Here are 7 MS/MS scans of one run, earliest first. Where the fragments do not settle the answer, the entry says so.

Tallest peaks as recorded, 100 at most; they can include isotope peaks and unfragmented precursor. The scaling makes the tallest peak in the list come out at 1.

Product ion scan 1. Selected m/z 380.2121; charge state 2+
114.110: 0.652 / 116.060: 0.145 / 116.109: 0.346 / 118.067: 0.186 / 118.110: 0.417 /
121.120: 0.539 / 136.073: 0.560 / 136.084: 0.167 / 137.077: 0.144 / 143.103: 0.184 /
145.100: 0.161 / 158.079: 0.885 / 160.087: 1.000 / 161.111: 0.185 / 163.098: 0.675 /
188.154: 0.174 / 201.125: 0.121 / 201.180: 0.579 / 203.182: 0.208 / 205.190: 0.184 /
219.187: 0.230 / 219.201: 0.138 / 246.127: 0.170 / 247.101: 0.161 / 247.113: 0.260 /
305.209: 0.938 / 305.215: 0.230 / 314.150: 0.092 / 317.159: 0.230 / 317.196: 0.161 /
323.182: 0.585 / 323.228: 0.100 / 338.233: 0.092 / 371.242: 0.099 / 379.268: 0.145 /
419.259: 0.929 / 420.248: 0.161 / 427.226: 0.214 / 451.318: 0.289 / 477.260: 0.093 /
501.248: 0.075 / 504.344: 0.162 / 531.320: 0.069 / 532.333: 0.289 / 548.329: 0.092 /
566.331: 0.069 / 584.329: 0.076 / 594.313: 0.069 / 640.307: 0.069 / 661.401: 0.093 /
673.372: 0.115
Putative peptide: unassigned

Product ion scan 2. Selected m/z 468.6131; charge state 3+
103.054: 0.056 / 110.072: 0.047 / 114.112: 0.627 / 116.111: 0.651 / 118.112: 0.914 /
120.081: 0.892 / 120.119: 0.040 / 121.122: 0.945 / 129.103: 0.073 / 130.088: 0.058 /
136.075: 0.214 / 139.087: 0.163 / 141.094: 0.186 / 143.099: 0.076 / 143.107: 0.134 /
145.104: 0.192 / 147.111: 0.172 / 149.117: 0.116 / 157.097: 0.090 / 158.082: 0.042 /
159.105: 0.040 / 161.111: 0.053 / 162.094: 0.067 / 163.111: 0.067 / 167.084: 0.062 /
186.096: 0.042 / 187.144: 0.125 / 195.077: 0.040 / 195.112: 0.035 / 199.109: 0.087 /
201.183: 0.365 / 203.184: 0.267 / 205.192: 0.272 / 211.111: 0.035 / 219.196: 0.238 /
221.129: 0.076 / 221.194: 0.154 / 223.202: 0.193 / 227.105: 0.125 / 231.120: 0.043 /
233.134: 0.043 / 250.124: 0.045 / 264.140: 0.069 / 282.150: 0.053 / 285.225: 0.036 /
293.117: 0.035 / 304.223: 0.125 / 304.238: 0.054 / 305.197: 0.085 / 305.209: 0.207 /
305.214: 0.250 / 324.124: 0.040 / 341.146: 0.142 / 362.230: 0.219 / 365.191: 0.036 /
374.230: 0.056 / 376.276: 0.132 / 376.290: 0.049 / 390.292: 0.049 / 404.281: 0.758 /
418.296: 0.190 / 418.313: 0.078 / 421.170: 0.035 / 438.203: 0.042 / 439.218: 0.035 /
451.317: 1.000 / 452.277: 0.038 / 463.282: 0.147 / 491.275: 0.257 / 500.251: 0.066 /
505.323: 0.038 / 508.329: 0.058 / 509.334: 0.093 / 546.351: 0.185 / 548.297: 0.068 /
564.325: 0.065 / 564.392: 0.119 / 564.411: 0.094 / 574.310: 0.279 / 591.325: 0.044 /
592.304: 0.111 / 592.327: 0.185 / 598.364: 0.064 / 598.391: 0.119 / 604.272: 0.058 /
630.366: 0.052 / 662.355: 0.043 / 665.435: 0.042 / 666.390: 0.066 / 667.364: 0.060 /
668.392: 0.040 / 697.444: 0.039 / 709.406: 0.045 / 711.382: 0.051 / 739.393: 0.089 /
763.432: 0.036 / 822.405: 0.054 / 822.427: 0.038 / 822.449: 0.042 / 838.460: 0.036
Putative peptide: [iTRAQ8plex]-GETFTLK[iTRAQ8plex]
Confidence: 80%
Next best: something else [20%]
Peak annotations: 451.317 (y1+) | 564.411 (y2+) | 362.230 (b1+) | 491.275 (b2+) | 592.327 (b3+) | 739.393 (b4+) | 574.310 (b3-H2O+) | 822.427 (b5-H2O+) | 463.282 (a2+) | 564.325 (a3+) | 305.214 (cleaved tag) | 114.112 (reporter) | 116.111 (reporter) | 118.112 (reporter) | 120.119 (reporter) | 121.122 (reporter)

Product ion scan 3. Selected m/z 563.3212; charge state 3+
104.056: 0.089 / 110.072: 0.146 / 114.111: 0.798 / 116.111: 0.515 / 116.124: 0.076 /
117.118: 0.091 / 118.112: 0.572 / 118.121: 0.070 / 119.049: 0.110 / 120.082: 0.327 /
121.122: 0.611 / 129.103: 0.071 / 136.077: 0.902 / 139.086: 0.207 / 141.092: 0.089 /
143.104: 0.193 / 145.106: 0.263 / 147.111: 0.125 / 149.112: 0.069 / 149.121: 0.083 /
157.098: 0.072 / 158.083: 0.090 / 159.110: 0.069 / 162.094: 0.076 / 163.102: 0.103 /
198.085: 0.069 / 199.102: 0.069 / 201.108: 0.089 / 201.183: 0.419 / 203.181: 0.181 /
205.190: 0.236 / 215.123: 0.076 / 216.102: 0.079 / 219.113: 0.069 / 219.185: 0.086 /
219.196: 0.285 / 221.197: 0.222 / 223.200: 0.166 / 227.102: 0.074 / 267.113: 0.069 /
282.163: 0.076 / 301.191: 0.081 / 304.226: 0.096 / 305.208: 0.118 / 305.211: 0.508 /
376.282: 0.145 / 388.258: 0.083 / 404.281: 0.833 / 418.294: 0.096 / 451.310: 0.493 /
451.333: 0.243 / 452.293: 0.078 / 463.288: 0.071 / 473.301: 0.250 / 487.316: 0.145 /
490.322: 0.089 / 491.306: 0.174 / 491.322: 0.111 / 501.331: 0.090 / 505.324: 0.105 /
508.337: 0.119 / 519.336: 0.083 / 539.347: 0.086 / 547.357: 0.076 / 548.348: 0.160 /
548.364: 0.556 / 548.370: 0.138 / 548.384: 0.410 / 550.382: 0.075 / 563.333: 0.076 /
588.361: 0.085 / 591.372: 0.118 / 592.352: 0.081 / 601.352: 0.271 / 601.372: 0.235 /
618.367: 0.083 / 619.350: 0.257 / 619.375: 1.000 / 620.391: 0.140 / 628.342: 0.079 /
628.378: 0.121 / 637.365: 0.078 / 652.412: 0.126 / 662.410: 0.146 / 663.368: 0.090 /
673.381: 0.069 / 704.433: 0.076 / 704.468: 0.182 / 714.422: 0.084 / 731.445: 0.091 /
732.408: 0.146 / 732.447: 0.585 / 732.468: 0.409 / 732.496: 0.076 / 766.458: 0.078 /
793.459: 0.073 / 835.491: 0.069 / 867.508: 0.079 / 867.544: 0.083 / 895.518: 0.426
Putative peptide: [iTRAQ8plex]-VSQLYMNPK[iTRAQ8plex]
Confidence: 95%
Next best: none in contention
Peak annotations: 451.310 (y1+) | 548.370 (y2+) | 662.410 (y3+) | 793.459 (y4+) | 404.281 (b1+) | 491.306 (b2+) | 619.375 (b3+) | 732.447 (b4+) | 895.518 (b5+) | 473.301 (b2-H2O+) | 601.352 (b3-H2O+) | 376.282 (a1+) | 591.372 (a3+) | 136.077 (Imm-Y) | 305.211 (cleaved tag) | 114.111 (reporter) | 116.111 (reporter) | 117.118 (reporter) | 118.112 (reporter) | 118.121 (reporter) | 121.122 (reporter)

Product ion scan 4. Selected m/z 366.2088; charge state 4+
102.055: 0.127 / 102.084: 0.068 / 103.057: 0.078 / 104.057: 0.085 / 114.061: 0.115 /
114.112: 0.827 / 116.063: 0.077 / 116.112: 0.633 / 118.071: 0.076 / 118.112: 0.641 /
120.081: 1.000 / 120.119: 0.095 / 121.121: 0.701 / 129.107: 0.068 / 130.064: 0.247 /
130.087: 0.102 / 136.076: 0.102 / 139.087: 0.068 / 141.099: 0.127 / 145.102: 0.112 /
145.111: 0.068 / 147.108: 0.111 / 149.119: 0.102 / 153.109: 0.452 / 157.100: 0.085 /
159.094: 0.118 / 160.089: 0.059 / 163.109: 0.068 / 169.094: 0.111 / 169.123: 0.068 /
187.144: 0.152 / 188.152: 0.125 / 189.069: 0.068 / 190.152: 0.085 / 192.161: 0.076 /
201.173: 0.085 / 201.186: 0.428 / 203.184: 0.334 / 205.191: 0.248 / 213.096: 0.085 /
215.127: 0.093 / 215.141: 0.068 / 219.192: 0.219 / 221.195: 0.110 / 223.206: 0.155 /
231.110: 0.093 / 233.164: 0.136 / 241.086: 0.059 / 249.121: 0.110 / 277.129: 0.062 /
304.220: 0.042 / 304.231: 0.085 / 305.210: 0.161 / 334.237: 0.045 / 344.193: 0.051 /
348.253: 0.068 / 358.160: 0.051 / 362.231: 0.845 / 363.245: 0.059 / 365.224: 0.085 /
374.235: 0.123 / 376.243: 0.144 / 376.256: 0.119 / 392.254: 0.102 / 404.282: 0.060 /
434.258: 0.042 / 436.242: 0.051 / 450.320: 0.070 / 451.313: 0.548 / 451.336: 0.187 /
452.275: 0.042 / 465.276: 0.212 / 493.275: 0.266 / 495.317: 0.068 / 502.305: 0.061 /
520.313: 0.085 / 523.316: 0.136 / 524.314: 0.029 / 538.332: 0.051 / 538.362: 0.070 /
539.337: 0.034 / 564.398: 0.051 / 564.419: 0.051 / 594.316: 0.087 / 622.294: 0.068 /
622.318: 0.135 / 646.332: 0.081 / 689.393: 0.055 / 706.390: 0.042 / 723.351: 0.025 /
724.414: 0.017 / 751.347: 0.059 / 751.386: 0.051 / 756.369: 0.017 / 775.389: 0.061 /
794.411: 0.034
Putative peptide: [iTRAQ8plex]-GMEEFLK[iTRAQ8plex]
Confidence: 90%
Next best: none in contention
Peak annotations: 451.313 (y1+) | 564.398 (y2+) | 362.231 (b1+) | 493.275 (b2+) | 622.318 (b3+) | 751.347 (b4+) | 334.237 (a1+) | 465.276 (a2+) | 594.316 (a3+) | 102.055 (Imm-E) | 305.210 (cleaved tag) | 114.112 (reporter) | 116.112 (reporter) | 118.112 (reporter) | 120.119 (reporter) | 121.121 (reporter)

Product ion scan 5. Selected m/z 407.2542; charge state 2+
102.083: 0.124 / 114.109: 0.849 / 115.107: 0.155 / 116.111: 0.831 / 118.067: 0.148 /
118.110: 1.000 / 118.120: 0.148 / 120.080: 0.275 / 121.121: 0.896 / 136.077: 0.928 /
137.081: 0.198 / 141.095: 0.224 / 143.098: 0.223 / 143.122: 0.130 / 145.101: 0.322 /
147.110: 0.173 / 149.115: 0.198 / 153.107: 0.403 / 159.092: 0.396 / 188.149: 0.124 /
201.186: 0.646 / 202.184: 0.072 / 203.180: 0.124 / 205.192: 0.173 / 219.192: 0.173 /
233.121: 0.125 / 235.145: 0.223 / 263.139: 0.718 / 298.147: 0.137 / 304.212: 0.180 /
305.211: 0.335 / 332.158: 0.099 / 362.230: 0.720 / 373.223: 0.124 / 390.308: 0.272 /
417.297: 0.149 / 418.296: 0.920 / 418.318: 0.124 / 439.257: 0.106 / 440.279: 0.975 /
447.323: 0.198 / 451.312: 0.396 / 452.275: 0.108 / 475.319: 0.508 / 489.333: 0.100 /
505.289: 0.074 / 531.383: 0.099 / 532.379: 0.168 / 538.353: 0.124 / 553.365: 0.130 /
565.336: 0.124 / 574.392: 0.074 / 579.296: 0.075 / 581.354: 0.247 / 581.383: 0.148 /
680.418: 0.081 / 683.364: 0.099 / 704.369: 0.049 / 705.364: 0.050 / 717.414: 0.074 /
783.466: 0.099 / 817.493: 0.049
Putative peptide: no confident match

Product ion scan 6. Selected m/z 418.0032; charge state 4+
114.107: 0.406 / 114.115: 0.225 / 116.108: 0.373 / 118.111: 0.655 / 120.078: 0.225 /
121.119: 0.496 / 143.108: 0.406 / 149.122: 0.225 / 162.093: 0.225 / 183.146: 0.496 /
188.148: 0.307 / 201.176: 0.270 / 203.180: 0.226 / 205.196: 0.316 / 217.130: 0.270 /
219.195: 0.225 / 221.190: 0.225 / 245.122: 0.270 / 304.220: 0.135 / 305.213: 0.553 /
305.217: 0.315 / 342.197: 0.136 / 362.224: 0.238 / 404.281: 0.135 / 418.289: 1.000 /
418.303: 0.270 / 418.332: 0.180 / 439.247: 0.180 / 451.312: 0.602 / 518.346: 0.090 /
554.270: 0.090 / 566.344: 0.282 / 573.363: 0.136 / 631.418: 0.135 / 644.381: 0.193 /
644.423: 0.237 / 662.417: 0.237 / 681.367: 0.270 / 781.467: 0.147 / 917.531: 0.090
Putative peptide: none found

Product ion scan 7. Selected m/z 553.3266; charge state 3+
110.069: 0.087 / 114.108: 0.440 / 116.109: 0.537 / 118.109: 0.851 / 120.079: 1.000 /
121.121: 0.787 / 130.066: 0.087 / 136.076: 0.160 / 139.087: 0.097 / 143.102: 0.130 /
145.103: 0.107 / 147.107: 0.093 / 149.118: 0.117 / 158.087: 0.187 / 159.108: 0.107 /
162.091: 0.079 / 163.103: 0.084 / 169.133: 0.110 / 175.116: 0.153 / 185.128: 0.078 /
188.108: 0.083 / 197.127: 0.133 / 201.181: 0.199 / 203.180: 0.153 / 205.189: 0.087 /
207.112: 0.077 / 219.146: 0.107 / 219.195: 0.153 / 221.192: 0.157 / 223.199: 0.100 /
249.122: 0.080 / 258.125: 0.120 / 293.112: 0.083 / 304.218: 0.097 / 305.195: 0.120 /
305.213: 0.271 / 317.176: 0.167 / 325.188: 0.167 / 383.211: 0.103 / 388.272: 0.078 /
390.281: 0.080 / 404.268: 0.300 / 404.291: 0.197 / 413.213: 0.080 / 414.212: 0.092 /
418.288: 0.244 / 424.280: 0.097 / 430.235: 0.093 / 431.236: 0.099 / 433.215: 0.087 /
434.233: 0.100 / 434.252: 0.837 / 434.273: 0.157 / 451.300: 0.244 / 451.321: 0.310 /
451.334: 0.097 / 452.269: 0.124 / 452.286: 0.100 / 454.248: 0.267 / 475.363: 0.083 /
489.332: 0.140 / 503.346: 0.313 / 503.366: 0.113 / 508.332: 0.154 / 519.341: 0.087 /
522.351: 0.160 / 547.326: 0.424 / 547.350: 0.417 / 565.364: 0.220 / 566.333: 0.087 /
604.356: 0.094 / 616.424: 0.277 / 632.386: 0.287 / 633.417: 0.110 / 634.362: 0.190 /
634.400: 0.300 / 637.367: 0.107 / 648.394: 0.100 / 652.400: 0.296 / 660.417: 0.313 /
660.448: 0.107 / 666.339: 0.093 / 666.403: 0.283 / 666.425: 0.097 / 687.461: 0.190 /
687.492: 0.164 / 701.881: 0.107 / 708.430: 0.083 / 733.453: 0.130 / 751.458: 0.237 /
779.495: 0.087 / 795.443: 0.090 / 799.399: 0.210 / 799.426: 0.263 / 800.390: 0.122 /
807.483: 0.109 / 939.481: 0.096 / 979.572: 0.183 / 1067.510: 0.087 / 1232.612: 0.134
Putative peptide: unassigned

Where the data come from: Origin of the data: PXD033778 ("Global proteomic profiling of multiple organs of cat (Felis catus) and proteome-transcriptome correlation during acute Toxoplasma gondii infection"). This sample is of Felis catus origin. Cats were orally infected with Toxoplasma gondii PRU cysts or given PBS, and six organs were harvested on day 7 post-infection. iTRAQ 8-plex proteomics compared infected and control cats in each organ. Sample details: time: 7 days post-infection. enzyme=trypsin. Tandem mass spectra were obtained on TripleTOF 5600.